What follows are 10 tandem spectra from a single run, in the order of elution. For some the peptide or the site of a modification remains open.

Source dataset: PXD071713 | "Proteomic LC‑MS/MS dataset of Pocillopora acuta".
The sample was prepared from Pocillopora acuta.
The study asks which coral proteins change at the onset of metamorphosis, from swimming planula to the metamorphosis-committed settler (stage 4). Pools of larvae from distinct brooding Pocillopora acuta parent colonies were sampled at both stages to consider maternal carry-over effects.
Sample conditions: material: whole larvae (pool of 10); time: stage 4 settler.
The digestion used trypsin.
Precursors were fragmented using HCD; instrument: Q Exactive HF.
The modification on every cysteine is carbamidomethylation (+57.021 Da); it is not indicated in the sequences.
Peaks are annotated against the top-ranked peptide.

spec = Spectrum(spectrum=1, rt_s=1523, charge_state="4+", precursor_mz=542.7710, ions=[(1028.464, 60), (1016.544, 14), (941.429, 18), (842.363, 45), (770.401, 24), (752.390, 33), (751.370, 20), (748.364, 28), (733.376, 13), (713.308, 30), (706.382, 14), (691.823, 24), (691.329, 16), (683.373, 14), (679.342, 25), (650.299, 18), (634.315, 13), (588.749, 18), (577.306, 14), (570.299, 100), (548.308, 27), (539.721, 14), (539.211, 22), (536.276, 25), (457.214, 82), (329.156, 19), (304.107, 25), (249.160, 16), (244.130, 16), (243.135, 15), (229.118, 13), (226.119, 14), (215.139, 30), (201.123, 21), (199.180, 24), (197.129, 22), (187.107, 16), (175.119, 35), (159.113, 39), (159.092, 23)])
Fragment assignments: 159.113 -> internal SV-CO, 187.107 -> internal SV, 201.123 -> internal LS, 226.119 -> internal GVS-H2O, 229.118 -> internal VE, 244.130 -> internal GVS, 329.156 -> b3+, 457.214 -> b4+, 570.299 -> b5+, 650.299 -> y12++, 683.373 -> b6+, 748.364 -> b15-NH3++, 842.363 -> y7+, 941.429 -> y8+, 1028.464 -> y9+
Sequence: RGDQLLSVN(+0.98)GVSVEGENHEK (0.95)
Chemical formula: C89H146N28O35; Cleavages seen: 8 of 19; Order taken from the database: R1-D3, S7-V8, N9-V11, E14-K20

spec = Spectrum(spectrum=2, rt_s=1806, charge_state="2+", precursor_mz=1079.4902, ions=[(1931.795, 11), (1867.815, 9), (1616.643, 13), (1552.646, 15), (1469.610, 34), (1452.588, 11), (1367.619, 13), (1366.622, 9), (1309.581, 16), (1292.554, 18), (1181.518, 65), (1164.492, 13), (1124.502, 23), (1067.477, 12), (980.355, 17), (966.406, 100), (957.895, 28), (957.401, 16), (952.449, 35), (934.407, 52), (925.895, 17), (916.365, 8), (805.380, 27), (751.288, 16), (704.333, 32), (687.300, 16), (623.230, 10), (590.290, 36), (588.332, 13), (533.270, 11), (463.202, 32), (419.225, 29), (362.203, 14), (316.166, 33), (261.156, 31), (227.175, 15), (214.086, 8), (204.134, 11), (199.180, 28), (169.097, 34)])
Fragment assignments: 199.180 -> a2+, 204.134 -> y2+, 227.175 -> b2+, 261.156 -> y3+, 362.203 -> y4+, 419.225 -> y5+, 463.202 -> internal PSFM, 533.270 -> y6+, 590.290 -> y7+, 623.230 -> internal PSFMC, 687.300 -> y8-NH3+, 704.333 -> y8+, 751.288 -> internal PSFMCQ, 805.380 -> y9+, 952.449 -> y10+, 957.401 -> y19-H2O++, 957.895 -> y19-NH3++, 966.406 -> y19++, 1067.477 -> y11+, 1124.502 -> y12+, 1164.492 -> y13-NH3+, 1181.518 -> y13+, 1292.554 -> y14-NH3+, 1309.581 -> y14+, 1452.588 -> y15-NH3+, 1469.610 -> y15+, 1931.795 -> y19+
Sequence: IIPSFMCQGGDFTNGNGTGGK (0.75)

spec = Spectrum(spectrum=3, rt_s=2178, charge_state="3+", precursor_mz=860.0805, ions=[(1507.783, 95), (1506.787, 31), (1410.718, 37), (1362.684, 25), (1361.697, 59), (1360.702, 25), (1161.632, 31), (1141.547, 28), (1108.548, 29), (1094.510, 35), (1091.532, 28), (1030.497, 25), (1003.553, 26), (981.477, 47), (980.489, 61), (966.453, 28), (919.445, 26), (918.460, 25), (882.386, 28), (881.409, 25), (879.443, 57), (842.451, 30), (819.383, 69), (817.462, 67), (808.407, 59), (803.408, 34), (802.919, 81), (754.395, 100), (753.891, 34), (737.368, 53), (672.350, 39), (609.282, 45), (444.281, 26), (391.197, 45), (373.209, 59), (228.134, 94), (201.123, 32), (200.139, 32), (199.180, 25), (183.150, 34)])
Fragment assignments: 200.139 -> a2+, 228.134 -> b2+, 391.197 -> b3+, 737.368 -> y7+, 808.407 -> y8+, 879.443 -> y9+, 980.489 -> y10+, 1108.548 -> y11+
Sequence: LNYVALDFEQEM(+15.99)QTAASSSSLEK at M+1 (0.90)
Chemical formula: C110H173N27O42S; Cleavages seen: 7 of 22; Order taken from the database: L1-N2, V4-M12, S17-K23

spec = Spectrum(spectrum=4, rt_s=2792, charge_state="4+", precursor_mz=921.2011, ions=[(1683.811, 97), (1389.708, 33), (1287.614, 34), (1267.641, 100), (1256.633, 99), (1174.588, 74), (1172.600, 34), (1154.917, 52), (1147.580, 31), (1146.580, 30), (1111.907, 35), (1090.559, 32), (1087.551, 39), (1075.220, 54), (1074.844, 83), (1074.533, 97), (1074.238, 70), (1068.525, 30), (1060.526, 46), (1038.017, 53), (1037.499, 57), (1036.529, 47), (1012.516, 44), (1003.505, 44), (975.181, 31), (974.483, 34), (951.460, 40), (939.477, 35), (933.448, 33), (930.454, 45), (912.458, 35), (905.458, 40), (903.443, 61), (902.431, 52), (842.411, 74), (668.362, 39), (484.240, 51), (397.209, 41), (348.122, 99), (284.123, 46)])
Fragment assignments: 284.123 -> b3-CH4SO+, 348.122 -> b3+, 397.209 -> y3+, 484.240 -> y4+, 668.362 -> y6+, 842.411 -> y15++, 902.431 -> y16-NH3++, 930.454 -> y8+, 974.483 -> y27+++, 1037.499 -> y19++, 1154.917 -> y32+++, 1256.633 -> y23++, 1287.614 -> y11+, 1683.811 -> y15+
Sequence: AM(+15.99)ELDALANSHPIEVPVGHPGEIDEIFDAISYSK at M+1 (0.85); or AM(+15.99)ELDALAN(+0.98)SHPIEVPVGHPGEIDEIFDAISYSK (0.05)
A deamidated peptide is hard to tell from a heavier isotope of the unmodified one.
Chemical formula: C163H250N40O55S; Cleavages seen: 11 of 33; Order taken from the database: A1-M2, L4-L7, A8-H11, P12-V15, P16-H19, P20-I23, D24-I26, F27-D28, A29-I30, Y32-K34

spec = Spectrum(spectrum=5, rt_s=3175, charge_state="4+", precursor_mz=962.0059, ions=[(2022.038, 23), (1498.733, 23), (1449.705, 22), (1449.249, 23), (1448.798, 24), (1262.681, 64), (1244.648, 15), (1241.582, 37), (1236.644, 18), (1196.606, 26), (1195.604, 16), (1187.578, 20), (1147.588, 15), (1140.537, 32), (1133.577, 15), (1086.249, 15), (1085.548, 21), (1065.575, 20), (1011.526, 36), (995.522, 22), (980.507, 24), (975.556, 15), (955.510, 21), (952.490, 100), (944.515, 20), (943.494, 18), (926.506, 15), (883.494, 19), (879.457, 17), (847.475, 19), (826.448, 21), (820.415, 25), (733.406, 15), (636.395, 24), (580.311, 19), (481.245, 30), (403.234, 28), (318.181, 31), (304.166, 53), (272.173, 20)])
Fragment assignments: 318.181 -> b3+, 481.245 -> b4+, 580.311 -> b5+, 826.448 -> b15-H2O++, 879.457 -> y7+, 955.510 -> b9-H2O+, 980.507 -> y8+, 1140.537 -> y9+, 1241.582 -> y10+, 1498.733 -> y13+
Sequence: FAVYVPPQAEKDKVPVLYWLSGLTCTEQNFITK at M+3 (0.90)
Chemical formula: C180H273N41O50S; Cleavages seen: 8 of 32; Order taken from the database: F1-V3, P6-L20, S21-L23, E27-K33

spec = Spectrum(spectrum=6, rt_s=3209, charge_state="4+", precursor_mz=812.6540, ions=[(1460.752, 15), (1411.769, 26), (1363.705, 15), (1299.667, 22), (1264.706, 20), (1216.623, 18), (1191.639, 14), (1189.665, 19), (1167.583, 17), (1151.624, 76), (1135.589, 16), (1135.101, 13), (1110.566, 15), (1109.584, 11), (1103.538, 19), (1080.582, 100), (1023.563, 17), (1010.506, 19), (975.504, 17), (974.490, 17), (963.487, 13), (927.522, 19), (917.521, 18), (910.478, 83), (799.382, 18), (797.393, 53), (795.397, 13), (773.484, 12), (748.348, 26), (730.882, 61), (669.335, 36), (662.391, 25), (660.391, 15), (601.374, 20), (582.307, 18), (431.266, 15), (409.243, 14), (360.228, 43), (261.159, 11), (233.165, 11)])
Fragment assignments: 660.391 -> y5+, 773.484 -> y6+, 1135.101 -> y19++, 1189.665 -> y10+, 1191.639 -> y20++, 1299.667 -> y22++
Sequence: AFDDSISELDTLKEDSYKDSTLIMQLLR at M+1 (0.60)

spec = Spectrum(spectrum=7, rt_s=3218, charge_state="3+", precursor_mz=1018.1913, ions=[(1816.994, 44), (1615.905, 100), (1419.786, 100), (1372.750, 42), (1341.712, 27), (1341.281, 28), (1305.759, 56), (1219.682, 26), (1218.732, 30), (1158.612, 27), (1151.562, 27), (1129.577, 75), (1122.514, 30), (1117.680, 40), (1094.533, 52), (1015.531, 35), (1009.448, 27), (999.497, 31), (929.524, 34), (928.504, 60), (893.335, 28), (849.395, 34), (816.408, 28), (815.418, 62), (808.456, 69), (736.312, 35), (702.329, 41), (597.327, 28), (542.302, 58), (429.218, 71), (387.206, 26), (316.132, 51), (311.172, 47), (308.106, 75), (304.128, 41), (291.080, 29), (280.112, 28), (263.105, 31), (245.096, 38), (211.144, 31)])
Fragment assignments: 211.144 -> internal PI, 245.096 -> internal PM(+15.99), 280.112 -> a2+, 308.106 -> b2+, 311.172 -> internal NPV, 316.132 -> internal PM(+15.99)A, 387.206 -> internal IIC, 429.218 -> internal PM(+15.99)AI, 542.302 -> internal PM(+15.99)AII, 597.327 -> internal PIASEV, 702.329 -> internal PM(+15.99)AIIC, 736.312 -> b6+, 808.456 -> y7+, 849.395 -> b7+, 1009.448 -> b8+, 1117.680 -> y10+, 1122.514 -> b9+, 1218.732 -> y11+, 1305.759 -> y12+, 1372.750 -> y25++, 1419.786 -> y13+, 1615.905 -> y15+, 1816.994 -> y17+
Sequence: FCPM(+15.99)AIICIISNPVNSTVPIASEVFKK at M+1 (0.85)
Chemical formula: C137H223N33O39S3; Cleavages seen: 12 of 26; Order taken from the database: F1-C2, P3-I6, S11-N12, P13-V14, V18-I20, A21-K27

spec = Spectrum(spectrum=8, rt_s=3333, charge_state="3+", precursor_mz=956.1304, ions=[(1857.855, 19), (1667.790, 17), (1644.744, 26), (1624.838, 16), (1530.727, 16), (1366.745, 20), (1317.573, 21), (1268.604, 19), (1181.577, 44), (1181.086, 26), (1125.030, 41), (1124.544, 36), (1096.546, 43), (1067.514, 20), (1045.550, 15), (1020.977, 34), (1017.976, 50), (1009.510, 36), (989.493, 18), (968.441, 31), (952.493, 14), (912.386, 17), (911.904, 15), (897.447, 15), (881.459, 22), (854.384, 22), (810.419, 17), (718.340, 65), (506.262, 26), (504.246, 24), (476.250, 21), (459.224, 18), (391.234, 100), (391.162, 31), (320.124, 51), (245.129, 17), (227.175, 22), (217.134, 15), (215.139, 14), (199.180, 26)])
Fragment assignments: 810.419 -> y6+, 881.459 -> y7+, 952.493 -> y8+, 1009.510 -> y9+, 1096.546 -> y10+, 1857.855 -> b18+
Sequence: FGYVFAVSGPVVTAEN(+0.98)MSGAAMYELVR (0.45); or FGYVFAVSGPVVTAENMSGAAMYELVR at M+1 (0.15)
A deamidated peptide is hard to tell from a heavier isotope of the unmodified one.

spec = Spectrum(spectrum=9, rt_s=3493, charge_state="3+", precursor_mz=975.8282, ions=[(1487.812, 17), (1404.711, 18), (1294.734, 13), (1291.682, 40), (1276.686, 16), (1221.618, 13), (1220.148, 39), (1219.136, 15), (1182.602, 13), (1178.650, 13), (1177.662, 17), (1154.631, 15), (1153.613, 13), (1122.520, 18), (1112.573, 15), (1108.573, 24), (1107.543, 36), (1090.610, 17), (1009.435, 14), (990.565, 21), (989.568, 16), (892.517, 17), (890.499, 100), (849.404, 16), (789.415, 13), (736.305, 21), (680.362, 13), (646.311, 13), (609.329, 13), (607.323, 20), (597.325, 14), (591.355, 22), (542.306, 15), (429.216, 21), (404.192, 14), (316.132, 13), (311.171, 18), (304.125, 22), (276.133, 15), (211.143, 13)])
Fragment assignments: 311.171 -> internal NPV, 316.132 -> internal PM(+15.99)A, 429.216 -> internal PM(+15.99)AI, 597.325 -> internal PIASEV, 609.329 -> y5+, 680.362 -> y6+, 736.305 -> b6+, 849.404 -> b7+, 890.499 -> y8+, 989.568 -> y9+, 990.565 -> y9+ M+1, 1009.435 -> b8+, 1090.610 -> y10+, 1122.520 -> b9+, 1177.662 -> y11+, 1291.682 -> y12+, 1487.812 -> y14+
Sequence: FCPM(+15.99)AIICIISNPVNSTVPIASEVFK at M+2 (0.55); or FCPM(+15.99)AIICIISN(+0.98)PVNSTVPIASEVFK at M+1 (0.35)
A deamidated peptide is hard to tell from a heavier isotope of the unmodified one.

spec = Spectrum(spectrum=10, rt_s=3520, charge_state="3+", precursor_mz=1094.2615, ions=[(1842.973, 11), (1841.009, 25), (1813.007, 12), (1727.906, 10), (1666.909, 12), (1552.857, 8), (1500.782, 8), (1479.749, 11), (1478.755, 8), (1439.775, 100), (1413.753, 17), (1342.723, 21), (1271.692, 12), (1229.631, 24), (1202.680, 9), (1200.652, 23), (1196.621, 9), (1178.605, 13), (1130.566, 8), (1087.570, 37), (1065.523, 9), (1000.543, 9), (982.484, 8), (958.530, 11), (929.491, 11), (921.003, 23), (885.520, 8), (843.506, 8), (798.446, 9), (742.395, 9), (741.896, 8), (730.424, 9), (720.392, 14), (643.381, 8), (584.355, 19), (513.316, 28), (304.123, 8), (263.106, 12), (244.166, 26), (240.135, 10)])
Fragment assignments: 240.135 -> internal PAA, 244.166 -> y2+, 643.381 -> y6+, 720.392 -> y14++, 730.424 -> y7+, 741.896 -> b14-H2O++, 742.395 -> b14-NH3++, 798.446 -> b7+, 843.506 -> y8+, 921.003 -> b17++, 929.491 -> b8+, 958.530 -> y9+, 1087.570 -> y10+, 1130.566 -> b10+, 1200.652 -> y11+, 1229.631 -> b11+, 1271.692 -> y12+, 1342.723 -> b12+, 1413.753 -> b13+, 1439.775 -> y14+, 1500.782 -> b14+, 1552.857 -> y15+, 1666.909 -> y16+, 1727.906 -> b16+, 1813.007 -> a17+, 1841.009 -> b17+
Sequence: LREGTQLMNSVLASLNLPAAIEDLSGQTIPK at M+1 (0.99)
Chemical formula: C142H243N39O47S; Cleavages seen: 18 of 30; Order taken from the database: L1-L7, N9-S10, P18-A19, G26-I29, P30-K31